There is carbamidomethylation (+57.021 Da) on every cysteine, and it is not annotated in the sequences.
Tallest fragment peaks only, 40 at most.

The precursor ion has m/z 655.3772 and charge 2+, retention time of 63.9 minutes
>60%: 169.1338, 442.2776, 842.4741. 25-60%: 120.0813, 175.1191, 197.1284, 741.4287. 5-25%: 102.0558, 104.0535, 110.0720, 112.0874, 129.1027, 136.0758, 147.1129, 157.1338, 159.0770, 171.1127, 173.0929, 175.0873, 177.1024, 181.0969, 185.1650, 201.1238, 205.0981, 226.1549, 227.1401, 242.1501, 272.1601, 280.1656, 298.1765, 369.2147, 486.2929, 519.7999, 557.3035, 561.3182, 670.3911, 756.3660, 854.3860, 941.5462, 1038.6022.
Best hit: LGTPVTAIDPVAR
P(correct): 0.99
PTMs: none | Elemental formula: C58H100N16O18 | Precursor mass error: -0.2 ppm | Bonds covered: 9 of 12 | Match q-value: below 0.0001 | From protein: FAD-dependent pyridine nucleotide-disulfide oxidoreductase (Pden_3463, A1B7P0) | Organism: Paracoccus denitrificans | Measured neutral mass: 1308.740 Da | Order not shown by the fragments: L1-G2, P10-A12
Assignments: immonium R-NH3 = 112.0874, int GT = 159.0770, int PV-CO = 169.1338, b2 = 171.1127, int TA = 173.0929, y1 = 175.1191, int PV = 197.1284, int VT = 201.1238, b3 = 272.1601, int TPV-H2O = 280.1656, int TPV = 298.1765, b4 = 369.2147, y4 = 442.2776, y10 2+ = 519.7999, y5 = 557.3035, y11-H2O 2+ = 561.3182, y6 = 670.3911, y7 = 741.4287, y8 = 842.4741, y9 = 941.5462, y10 = 1038.6022

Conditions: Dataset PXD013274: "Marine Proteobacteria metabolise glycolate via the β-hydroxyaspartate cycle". The specimen is from Paracoccus denitrificans PD1222. The sample: strain: PD1222; material: cells; time: mid-exponential phase; extract: SDS lysate, tryptic peptides (SP3). For digestion, trypsin was used. The experiment used Q Exactive as its mass spectrometer.